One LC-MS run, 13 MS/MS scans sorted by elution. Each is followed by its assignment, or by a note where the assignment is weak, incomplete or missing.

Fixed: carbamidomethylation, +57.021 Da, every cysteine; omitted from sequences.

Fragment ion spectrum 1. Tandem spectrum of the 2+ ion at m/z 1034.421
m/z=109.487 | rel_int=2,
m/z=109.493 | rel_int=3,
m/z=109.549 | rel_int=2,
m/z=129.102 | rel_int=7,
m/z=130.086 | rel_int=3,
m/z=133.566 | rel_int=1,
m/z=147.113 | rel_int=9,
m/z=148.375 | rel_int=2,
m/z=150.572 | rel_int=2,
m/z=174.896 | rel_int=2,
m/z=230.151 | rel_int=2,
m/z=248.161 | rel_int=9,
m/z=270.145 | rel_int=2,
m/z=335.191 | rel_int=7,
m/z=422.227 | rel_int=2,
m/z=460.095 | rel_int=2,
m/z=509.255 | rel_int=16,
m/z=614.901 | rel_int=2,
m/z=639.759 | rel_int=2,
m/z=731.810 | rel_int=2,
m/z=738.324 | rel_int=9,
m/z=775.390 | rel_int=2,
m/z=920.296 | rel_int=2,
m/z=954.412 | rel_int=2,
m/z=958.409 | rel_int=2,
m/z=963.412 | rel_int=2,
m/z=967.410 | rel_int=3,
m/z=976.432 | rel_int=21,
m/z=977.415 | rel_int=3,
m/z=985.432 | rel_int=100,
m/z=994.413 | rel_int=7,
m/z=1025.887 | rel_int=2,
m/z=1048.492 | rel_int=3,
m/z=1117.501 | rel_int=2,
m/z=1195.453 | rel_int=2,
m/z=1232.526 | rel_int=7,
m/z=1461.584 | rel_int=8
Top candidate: SSLRETTGSES(+79.97)DGGDSSSTK (confidence 0.85); alternatively SSLRETTGS(+79.97)ESDGGDSSSTK (confidence 0.05)
Modifications: phosphorylation on S11; Formula: C75H127N24O42P; Calculated monoisotopic mass: 2066.8277 Da; Backbone bonds with an ion: 8 of 19
Interpreted peaks for the first candidate: 147.11 = y1+, 248.16 = y2+, 335.19 = y3+, 422.23 = y4+, 509.26 = y5+, 738.32 = y8+, 775.39 = b7+, 1048.49 = b10+, 129.10 = y1-H2O+, 130.09 = y1-NH3+, 230.15 = y2-H2O+, 1195.45 = y13-H3PO4+, 270.15 = b3-H2O+, 1117.50 = b11-H3PO4+, 1232.53 = b12-H3PO4+, 1461.58 = b15-H3PO4+, 985.43 = parent-H3PO4++

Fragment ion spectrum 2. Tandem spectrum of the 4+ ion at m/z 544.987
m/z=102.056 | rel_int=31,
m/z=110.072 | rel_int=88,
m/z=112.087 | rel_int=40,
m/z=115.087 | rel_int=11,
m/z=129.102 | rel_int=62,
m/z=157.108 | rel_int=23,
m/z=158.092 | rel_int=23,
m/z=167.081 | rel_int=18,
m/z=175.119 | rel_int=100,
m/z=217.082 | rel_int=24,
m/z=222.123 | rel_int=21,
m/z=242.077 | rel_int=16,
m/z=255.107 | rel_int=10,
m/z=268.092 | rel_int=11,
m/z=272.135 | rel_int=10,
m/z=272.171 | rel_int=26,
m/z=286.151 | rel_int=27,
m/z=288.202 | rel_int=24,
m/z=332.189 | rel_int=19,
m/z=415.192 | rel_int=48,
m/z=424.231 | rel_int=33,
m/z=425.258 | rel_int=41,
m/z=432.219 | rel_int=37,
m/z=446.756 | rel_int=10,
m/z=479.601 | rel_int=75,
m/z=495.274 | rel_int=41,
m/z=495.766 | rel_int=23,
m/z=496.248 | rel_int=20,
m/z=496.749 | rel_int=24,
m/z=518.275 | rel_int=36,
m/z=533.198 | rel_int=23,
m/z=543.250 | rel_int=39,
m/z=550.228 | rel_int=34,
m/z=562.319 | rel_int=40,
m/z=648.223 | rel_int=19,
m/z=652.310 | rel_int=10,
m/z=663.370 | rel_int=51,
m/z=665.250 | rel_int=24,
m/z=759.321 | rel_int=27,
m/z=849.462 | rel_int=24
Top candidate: REEQTDTS(+79.97)DGESVTHHIR (confidence 0.55); alternatively REEQTDT(+79.97)SDGESVTHHIR (confidence 0.40)
Interpreted peaks for the first candidate: 175.12 = y1+, 288.20 = y2+, 425.26 = y3+, 562.32 = y4+, 663.37 = y5+, 332.19 = y5++, 849.46 = y7+, 518.28 = y9++, 286.15 = b2+, 415.19 = b3+, 543.25 = b4+, 759.32 = b6+, 157.11 = y1-H2O+, 158.09 = y1-NH3+, 217.08 = internal TD, 102.06 = E immonium, 110.07 = H immonium, 112.09 = R-NH3 immonium

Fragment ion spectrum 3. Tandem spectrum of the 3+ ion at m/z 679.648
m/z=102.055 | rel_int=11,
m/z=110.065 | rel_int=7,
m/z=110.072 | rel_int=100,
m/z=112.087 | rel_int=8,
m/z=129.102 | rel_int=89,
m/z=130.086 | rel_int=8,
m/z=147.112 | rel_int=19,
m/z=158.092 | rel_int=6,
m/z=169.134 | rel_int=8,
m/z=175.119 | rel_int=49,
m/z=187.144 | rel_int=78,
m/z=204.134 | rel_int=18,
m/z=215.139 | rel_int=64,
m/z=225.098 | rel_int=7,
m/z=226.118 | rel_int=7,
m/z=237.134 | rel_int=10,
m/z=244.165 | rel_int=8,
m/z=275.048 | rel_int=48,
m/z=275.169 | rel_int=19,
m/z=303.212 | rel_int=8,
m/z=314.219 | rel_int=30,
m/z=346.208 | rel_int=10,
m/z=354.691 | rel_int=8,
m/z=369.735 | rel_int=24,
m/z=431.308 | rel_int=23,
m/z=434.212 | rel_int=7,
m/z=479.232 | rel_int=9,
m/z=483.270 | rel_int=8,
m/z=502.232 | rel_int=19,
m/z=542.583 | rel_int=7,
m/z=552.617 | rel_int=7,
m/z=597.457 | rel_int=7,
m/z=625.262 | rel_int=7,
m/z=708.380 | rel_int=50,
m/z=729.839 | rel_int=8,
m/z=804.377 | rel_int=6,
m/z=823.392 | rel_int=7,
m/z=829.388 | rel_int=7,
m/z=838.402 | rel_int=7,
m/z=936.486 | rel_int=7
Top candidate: TLVHS(+79.97)SSDGHIDPQHAAGK (confidence 0.40); alternatively TLVHSSS(+79.97)DGHIDPQHAAGK (confidence 0.30); alternatively TLVHSS(+79.97)SDGHIDPQHAAGK (confidence 0.25)
Interpreted peaks for the first candidate: 147.11 = y1+, 204.13 = y2+, 275.17 = y3+, 346.21 = y4+, 483.27 = y5+, 708.38 = y7+, 354.69 = y7++, 823.39 = y8+, 936.49 = y9+, 215.14 = b2+, 129.10 = y1-H2O+, 130.09 = y1-NH3+, 502.23 = b10-H3PO4++, 187.14 = a2+, 226.12 = internal PQ, 237.13 = internal VH, 434.21 = internal PQHA, 110.07 = H immonium

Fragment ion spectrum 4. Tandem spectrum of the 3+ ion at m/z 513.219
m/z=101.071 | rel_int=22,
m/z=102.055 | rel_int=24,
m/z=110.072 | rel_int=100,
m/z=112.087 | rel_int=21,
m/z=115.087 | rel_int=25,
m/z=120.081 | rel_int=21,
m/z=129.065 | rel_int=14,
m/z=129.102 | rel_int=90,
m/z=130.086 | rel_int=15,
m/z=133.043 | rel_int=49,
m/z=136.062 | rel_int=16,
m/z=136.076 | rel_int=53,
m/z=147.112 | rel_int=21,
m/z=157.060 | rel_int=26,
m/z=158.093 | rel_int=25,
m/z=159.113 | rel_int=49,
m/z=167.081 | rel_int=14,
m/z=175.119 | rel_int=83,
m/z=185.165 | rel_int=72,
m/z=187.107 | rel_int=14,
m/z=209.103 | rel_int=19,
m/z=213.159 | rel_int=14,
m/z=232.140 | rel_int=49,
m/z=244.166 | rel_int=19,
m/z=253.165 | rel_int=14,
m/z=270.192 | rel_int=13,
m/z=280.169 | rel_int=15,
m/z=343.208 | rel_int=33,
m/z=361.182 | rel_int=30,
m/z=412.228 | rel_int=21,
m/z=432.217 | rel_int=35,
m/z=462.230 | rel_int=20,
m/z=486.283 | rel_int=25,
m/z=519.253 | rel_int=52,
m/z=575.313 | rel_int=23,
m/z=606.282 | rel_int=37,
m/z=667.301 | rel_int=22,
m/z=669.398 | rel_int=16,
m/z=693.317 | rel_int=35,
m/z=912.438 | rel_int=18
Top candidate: LRS(+79.97)FTCSSSAEGR (confidence 0.90); alternatively LRSFT(+79.97)CSSSAEGR (confidence 0.10)
Modifications: phosphorylation on S3; Formula: C58H97N20O25PS; Calculated monoisotopic mass: 1536.6392 Da; Backbone bonds with an ion: 8 of 12
Interpreted peaks for the first candidate: 175.12 = y1+, 232.14 = y2+, 361.18 = y3+, 432.22 = y4+, 519.25 = y5+, 606.28 = y6+, 693.32 = y7+, 270.19 = b2+, 158.09 = y1-NH3+, 253.17 = b2-NH3+, 486.28 = b4-H3PO4+, 667.30 = b5-H2O+, 102.06 = E immonium, 112.09 = R-NH3 immonium, 120.08 = F immonium, 133.04 = C(cam) immonium

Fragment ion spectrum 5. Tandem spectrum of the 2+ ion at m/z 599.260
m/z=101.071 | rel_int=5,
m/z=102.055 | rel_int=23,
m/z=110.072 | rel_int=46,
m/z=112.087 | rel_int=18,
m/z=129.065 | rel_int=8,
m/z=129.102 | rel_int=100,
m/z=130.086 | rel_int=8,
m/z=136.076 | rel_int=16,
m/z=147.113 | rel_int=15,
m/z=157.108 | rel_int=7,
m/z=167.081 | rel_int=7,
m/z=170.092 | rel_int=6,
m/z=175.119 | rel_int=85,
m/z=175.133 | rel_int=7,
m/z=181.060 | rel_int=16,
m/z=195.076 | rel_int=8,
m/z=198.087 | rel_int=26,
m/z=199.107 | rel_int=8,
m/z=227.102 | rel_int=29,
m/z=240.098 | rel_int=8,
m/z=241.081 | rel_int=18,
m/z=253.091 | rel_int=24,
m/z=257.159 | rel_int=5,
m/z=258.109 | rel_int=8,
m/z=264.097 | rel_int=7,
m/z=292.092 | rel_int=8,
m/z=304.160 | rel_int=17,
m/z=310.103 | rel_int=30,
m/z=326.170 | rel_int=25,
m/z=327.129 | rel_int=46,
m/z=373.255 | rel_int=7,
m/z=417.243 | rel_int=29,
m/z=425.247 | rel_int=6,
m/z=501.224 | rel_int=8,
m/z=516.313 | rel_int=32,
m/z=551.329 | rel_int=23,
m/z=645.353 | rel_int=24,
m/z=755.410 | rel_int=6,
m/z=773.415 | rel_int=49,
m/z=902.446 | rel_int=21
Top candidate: S(+79.97)QEQEVLER (confidence 0.99)
Modifications: phosphorylation on S1; Formula: C45H77N14O22P; Calculated monoisotopic mass: 1196.5074 Da; Backbone bonds with an ion: 7 of 8
Interpreted peaks: 175.12 = y1+, 304.16 = y2+, 417.24 = y3+, 516.31 = y4+, 645.35 = y5+, 773.42 = y6+, 902.45 = y7+, 157.11 = y1-H2O+, 755.41 = y6-H2O+, 198.09 = b2-H3PO4+, 327.13 = b3-H3PO4+, 240.10 = internal QE-H2O, 258.11 = internal QE, 101.07 = Q immonium, 102.06 = E immonium, 112.09 = R-NH3 immonium

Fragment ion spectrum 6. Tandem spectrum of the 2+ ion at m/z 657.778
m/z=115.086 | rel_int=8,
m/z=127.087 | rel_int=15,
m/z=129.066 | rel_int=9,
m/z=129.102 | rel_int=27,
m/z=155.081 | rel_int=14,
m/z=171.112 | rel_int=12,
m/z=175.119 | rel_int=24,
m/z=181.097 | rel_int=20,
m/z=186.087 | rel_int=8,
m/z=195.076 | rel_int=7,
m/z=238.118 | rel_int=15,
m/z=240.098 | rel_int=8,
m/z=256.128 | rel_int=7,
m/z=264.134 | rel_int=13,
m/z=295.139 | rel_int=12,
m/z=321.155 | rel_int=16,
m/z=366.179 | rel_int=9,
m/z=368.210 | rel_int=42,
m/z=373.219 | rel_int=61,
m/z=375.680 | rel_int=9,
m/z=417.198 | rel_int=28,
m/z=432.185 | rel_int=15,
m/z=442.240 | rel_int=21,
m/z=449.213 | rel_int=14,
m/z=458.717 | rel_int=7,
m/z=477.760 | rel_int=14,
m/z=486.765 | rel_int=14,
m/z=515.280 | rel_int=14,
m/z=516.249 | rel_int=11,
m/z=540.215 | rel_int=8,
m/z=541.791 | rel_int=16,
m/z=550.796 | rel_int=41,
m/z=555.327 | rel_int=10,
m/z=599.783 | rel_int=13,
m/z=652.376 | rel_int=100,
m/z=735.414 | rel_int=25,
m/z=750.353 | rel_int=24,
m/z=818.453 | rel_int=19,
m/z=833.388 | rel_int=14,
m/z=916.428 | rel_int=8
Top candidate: AGGPTT(+79.97)PLS(+79.97)PTR (confidence 0.98)
Modifications: phosphorylation on T6 and phosphorylation on S9; Formula: C49H85N15O23P2; Calculated monoisotopic mass: 1313.5418 Da; Backbone bonds with an ion: 6 of 11
Interpreted peaks: 175.12 = y1+, 373.22 = y3+, 540.22 = y4+, 750.35 = y6+, 375.68 = y6++, 129.07 = b2+, 186.09 = b3+, 442.24 = y4-H3PO4+, 555.33 = y5-H3PO4+, 652.38 = y6-H3PO4+, 833.39 = y7-H3PO4+, 417.20 = y7-H3PO4++, 516.25 = y9-H3PO4++, 366.18 = b5-H2O+, 127.09 = internal GP-CO, 155.08 = internal GP, 238.12 = internal GPT-H2O, 256.13 = internal GPT

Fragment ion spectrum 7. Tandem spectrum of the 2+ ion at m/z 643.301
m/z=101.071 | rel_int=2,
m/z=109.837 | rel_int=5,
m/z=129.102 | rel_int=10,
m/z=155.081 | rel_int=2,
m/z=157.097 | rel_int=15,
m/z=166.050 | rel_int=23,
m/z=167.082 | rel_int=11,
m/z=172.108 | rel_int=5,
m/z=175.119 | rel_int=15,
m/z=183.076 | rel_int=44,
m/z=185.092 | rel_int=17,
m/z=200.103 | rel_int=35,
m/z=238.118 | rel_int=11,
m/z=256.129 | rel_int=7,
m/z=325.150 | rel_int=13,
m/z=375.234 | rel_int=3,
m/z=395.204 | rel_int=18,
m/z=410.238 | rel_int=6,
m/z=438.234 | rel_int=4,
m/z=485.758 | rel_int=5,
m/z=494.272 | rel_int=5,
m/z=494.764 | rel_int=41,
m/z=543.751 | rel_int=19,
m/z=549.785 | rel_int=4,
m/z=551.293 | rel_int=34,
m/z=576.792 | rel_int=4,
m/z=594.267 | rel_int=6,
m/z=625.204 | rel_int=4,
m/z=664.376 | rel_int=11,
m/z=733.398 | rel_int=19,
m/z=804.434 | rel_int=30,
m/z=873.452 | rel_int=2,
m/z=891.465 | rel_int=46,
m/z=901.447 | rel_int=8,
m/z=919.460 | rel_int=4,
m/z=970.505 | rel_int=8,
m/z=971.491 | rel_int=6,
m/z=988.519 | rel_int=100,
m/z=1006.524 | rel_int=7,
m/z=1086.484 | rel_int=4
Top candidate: AQPSAS(+79.97)LGVGYR (confidence 0.99)
Modifications: phosphorylation on S6; Formula: C52H85N16O20P; Calculated monoisotopic mass: 1284.5864 Da; Backbone bonds with an ion: 6 of 11
Interpreted peaks: 175.12 = y1+, 395.20 = y3+, 494.27 = y4+, 551.29 = y5+, 664.38 = y6+, 543.75 = y10++, 200.10 = b2+, 733.40 = y7-H3PO4+, 804.43 = y8-H3PO4+, 891.47 = y9-H3PO4+, 988.52 = y10-H3PO4+, 494.76 = y10-H3PO4++, 183.08 = b2-NH3+, 172.11 = a2+, 129.10 = internal GV-CO, 157.10 = internal GV, 167.08 = internal PS-H2O, 185.09 = internal PS, 238.12 = internal PSA-H2O, 256.13 = internal PSA, 101.07 = Q immonium

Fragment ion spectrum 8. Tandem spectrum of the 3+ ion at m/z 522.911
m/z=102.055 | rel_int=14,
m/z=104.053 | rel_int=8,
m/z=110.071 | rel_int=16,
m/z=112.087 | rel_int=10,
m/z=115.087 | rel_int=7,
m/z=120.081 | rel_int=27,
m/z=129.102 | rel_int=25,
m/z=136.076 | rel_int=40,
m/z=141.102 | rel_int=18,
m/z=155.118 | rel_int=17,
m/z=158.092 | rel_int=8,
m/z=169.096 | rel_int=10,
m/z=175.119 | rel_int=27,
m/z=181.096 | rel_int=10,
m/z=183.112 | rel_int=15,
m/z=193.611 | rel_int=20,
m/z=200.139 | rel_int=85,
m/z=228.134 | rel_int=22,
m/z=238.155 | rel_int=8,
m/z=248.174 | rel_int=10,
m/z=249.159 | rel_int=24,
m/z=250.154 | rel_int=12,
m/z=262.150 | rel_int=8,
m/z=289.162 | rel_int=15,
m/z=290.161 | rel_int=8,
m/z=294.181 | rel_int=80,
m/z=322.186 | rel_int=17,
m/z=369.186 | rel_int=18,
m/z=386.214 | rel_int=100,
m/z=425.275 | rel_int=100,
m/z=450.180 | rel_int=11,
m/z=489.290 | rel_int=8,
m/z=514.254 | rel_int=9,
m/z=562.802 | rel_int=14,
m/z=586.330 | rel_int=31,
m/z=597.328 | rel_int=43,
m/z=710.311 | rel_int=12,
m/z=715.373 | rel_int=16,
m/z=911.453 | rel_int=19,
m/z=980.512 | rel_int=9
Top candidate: NISSS(+79.97)PSVESLPGGR (confidence 0.55); alternatively NISSSPS(+79.97)VESLPGGR (confidence 0.25); alternatively NISS(+79.97)SPSVESLPGGR (confidence 0.10); alternatively NIS(+79.97)SSPSVESLPGGR (confidence 0.05)
Interpreted peaks for the first candidate: 175.12 = y1+, 289.16 = y3+, 386.21 = y4+, 193.61 = y4++, 250.15 = y5++, 586.33 = y6+, 715.37 = y7+, 228.13 = b2+, 158.09 = y1-NH3+, 369.19 = y4-NH3+, 980.51 = y10-H2O+, 200.14 = a2+, 102.06 = E immonium, 112.09 = R-NH3 immonium

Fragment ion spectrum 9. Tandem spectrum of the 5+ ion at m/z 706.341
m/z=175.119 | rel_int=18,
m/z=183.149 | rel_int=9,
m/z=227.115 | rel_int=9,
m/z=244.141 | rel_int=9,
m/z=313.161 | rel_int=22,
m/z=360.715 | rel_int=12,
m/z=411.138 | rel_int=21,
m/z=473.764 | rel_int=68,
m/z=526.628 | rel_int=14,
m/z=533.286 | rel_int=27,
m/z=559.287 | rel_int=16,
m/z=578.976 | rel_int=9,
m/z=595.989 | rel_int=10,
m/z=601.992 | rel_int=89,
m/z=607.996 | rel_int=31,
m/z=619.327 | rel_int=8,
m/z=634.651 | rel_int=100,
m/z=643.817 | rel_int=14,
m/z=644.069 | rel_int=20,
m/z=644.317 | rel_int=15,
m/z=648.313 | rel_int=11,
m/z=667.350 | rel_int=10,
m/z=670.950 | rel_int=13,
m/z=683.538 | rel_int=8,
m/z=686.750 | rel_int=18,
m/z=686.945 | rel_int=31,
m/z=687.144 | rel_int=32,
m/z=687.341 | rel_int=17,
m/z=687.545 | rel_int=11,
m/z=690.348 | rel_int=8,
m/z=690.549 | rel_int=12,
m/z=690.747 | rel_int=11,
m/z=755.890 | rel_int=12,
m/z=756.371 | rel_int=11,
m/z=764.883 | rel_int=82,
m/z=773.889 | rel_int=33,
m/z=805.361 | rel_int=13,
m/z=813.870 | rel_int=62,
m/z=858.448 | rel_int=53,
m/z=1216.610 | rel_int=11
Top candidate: SRS(+79.97)PITTNHRPSPDPEQRPLRS(+79.97)PLDNMIR (confidence 0.85)
Modifications: phosphorylation on S3 and phosphorylation on S22; Formula: C141H237N49O51P2S; Calculated monoisotopic mass: 3526.6654 Da; Backbone bonds with an ion: 8 of 28
Interpreted peaks: 175.12 = y1+, 533.29 = y4+, 648.31 = y5+, 858.45 = y7+, 559.29 = y13+++, 634.65 = y15+++, 244.14 = b2+, 411.14 = b3+, 813.87 = b14++, 687.34 = y11-H2O++, 227.12 = b2-NH3+, 313.16 = b3-H3PO4+, 805.36 = b7-H2O+, 764.88 = b14-H3PO4++, 686.75 = parent-H3PO4^5, 686.95 = parent-H3PO4^5 13C, 687.14 = parent-H3PO4^5 13C2

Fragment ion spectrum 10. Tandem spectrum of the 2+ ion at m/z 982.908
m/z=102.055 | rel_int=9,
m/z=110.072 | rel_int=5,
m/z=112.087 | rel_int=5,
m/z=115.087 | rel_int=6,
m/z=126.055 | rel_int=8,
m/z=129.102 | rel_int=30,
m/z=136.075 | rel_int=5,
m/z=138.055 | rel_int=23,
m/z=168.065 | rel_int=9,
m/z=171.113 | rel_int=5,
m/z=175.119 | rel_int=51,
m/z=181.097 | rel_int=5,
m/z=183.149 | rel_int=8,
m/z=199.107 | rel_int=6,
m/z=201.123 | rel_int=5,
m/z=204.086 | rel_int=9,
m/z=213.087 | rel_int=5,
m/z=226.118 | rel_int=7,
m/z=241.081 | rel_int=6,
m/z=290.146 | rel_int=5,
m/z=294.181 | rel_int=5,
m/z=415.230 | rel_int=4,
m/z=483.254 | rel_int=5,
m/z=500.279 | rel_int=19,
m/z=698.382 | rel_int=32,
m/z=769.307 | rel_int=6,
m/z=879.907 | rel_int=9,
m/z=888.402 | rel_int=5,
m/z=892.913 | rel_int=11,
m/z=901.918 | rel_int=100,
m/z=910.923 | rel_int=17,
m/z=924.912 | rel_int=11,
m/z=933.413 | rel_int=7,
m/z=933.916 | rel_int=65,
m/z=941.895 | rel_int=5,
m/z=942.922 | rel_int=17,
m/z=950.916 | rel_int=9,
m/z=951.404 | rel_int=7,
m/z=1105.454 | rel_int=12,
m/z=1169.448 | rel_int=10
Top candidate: MSCFSRPSM(+15.99)S(+79.97)PTPLDR (confidence 0.70); alternatively MSCFSRPS(+79.97)M(+15.99)SPTPLDR (confidence 0.15)
Interpreted peaks for the first candidate: 175.12 = y1+, 290.15 = y2+, 500.28 = y4+, 698.38 = y6+, 769.31 = b6+, 483.25 = y4-NH3+, 1169.45 = b10-H3PO4+, 933.92 = parent-H3PO4++, 112.09 = R-NH3 immonium

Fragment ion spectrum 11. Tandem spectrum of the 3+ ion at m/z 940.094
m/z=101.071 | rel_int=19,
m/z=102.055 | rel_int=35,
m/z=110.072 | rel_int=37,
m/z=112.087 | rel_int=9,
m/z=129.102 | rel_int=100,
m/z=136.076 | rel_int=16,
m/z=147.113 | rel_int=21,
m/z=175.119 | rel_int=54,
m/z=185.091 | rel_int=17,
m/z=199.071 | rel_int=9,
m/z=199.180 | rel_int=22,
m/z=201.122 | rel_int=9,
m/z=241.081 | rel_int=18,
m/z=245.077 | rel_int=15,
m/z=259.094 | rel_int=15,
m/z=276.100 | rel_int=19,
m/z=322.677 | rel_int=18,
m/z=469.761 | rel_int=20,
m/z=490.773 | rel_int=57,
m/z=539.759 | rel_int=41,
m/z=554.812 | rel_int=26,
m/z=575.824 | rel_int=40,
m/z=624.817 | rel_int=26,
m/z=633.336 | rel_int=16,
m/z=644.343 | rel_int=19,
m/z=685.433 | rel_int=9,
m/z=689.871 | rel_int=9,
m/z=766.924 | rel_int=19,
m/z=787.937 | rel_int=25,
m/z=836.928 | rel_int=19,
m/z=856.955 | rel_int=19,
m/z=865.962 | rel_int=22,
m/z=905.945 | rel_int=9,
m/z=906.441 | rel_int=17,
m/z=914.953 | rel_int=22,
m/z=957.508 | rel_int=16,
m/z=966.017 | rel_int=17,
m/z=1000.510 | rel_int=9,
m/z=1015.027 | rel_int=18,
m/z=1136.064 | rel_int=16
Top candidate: AGM(+15.99)SSNQSISS(+79.97)PVLDAVPRT(+79.97)PSRER (confidence 0.80)
Interpreted peaks: 175.12 = y1+, 644.34 = y5+, 322.68 = y5++, 539.76 = y8++, 624.82 = y10++, 836.93 = y14++, 276.10 = b3+, 490.77 = y8-H3PO4++, 575.82 = y10-H3PO4++, 633.34 = y11-H3PO4++, 689.87 = y12-H3PO4++, 787.94 = y14-H3PO4++, 914.95 = y16-H3PO4++, 1136.06 = y20-H3PO4++, 101.07 = a2+, 185.09 = internal PS, 201.12 = internal SI, 102.06 = E immonium, 112.09 = R-NH3 immonium

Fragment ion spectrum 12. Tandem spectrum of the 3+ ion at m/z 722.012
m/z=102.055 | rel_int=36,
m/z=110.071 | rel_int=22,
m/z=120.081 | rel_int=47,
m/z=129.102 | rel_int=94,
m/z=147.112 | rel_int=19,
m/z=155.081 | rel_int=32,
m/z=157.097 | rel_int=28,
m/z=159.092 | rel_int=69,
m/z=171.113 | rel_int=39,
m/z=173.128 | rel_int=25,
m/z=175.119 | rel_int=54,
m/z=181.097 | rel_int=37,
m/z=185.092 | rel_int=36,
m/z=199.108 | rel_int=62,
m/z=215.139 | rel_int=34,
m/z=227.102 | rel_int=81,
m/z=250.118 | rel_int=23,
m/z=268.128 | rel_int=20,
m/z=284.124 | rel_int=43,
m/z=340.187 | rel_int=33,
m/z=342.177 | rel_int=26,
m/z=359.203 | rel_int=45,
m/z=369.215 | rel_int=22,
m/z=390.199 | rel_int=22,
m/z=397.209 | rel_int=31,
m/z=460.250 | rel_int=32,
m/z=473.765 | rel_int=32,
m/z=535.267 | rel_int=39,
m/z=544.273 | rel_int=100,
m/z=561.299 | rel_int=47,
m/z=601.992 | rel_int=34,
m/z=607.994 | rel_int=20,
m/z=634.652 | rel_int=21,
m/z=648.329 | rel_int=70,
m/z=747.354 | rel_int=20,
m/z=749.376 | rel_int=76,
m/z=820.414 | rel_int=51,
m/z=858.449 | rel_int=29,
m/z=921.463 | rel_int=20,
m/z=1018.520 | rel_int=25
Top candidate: LGPELSPSPTS(+79.97)PTATSTTPSR (confidence 0.75); alternatively LGPELSPS(+79.97)PTSPTATSTTPSR (confidence 0.15); alternatively LGPELS(+79.97)PSPTSPTATSTTPSR (confidence 0.10)
Interpreted peaks for the first candidate: 175.12 = y1+, 359.20 = y3+, 460.25 = y4+, 561.30 = y5+, 648.33 = y6+, 749.38 = y7+, 820.41 = y8+, 921.46 = y9+, 1018.52 = y10+, 171.11 = b2+, 397.21 = b4+, 342.18 = y3-NH3+, 544.27 = y5-NH3+, 369.22 = a4+, 284.12 = internal GPE, 340.19 = internal PEL, 102.06 = E immonium

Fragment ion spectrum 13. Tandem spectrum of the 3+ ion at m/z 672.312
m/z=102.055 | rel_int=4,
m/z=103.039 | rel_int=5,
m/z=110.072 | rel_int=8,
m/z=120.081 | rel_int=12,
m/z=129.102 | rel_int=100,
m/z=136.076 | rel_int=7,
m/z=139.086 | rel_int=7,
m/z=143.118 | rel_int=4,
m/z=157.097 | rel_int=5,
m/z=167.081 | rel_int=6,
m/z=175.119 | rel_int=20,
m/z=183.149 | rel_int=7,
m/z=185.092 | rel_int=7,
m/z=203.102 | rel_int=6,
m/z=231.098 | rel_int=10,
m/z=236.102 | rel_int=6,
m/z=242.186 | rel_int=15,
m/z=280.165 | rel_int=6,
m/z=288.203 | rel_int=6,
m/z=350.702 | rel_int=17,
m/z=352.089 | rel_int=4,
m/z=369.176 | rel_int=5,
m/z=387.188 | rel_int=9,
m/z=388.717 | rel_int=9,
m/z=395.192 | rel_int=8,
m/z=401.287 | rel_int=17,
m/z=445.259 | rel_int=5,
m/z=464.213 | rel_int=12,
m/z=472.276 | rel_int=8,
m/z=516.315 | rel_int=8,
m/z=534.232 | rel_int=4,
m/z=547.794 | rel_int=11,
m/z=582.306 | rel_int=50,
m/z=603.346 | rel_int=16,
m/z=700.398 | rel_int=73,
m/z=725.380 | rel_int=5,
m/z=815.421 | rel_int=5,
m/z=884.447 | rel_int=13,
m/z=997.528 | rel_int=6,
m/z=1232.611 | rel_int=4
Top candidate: IKTEPSS(+79.97)PLS(+79.97)DPSDIIR (confidence 0.75); alternatively IKTEPS(+79.97)SPLS(+79.97)DPSDIIR (confidence 0.25)
Interpreted peaks for the first candidate: 175.12 = y1+, 288.20 = y2+, 401.29 = y3+, 516.32 = y4+, 603.35 = y5+, 700.40 = y6+, 350.70 = y6++, 815.42 = y7+, 242.19 = b2+, 472.28 = b4+, 884.45 = y8-H3PO4+, 997.53 = y9-H3PO4+, 547.79 = y10-H3PO4++, 725.38 = b7-H3PO4+, 157.10 = internal PS-CO, 167.08 = internal PS-H2O, 185.09 = internal PS, 203.10 = internal TE-CO, 231.10 = internal TE, 352.09 = internal PSS(+79.97), 102.06 = E immonium

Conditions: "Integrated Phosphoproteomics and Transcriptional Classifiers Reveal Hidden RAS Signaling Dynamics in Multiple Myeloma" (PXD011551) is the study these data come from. In terms of species, the sample is from Homo sapiens. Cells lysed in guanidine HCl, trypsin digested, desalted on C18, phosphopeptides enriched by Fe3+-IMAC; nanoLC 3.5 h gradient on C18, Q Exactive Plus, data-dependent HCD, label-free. Conditions of this sample: health: multiple myeloma; strain: AMO-1; extract: phosphopeptide enrichment (Fe3+-IMAC). Protein cleavage by trypsin. Acquired on Q Exactive Plus with HCD.